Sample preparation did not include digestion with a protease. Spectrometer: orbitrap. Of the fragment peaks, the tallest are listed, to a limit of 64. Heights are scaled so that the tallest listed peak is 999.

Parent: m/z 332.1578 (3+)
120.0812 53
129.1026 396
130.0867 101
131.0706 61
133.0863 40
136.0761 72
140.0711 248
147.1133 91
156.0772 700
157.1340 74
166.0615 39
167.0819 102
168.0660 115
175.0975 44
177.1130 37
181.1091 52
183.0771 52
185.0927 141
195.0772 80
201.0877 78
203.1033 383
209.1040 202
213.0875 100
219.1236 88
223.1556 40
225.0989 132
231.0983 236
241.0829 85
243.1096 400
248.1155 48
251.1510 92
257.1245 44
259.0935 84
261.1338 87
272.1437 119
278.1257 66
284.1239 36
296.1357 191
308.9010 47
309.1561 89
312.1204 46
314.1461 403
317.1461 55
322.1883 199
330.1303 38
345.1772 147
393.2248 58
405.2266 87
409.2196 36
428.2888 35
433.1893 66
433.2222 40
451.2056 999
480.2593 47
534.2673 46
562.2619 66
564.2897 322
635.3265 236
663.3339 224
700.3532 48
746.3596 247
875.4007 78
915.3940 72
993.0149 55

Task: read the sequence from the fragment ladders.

The neutral mass calculated from the precursor m/z 332.1578 and charge 3+ is 993.452 Da.

y series, reading in from the C-terminus, initial value water plus a proton (19.018):
y1 156.0772: +137.0594 = H
y2 243.1096: +87.0324 = S
y3 314.1461: +71.0365 = A
y4 451.2056: +137.0595 = H
y5 564.2897: +113.0841 = L/I
y6 635.3265: +71.0368 = A
From the final y ion to the full peptide (MH+): 359.13 = a gap that this step does not resolve

Sequence with mass gaps: [359.13 Da]ALHASH. Each L may be isoleucine.

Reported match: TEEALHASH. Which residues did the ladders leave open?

Gap 359.13 -> TEE (359.133)
The peptide's calculated mass is 993.452 Da.

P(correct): 0.99
Identified fragments: {"451.2056": "y4", "156.0772": "y1", "314.1461": "y3", "243.1096": "y2", "203.1033": "a2", "564.2897": "y5", "746.3596": "y7-H2O", "635.3265": "y6", "231.0983": "b2", "209.1040": "int HA", "322.1883": "int ALH", "296.1357": "y3-H2O", "225.0989": "y2-H2O", "213.0875": "b2-H2O", "251.1510": "int LH", "241.0829": "int EE-H2O", "259.0935": "int EE", "201.0877": "int EA", "875.4007": "y8-H2O", "393.2248": "int ALHA", "183.0771": "int EA-H2O", "181.1091": "int HA-CO", "312.1204": "int EEA-H2O", "223.1556": "int LH-CO", "330.1303": "int EEA", "409.2196": "int LHAS"}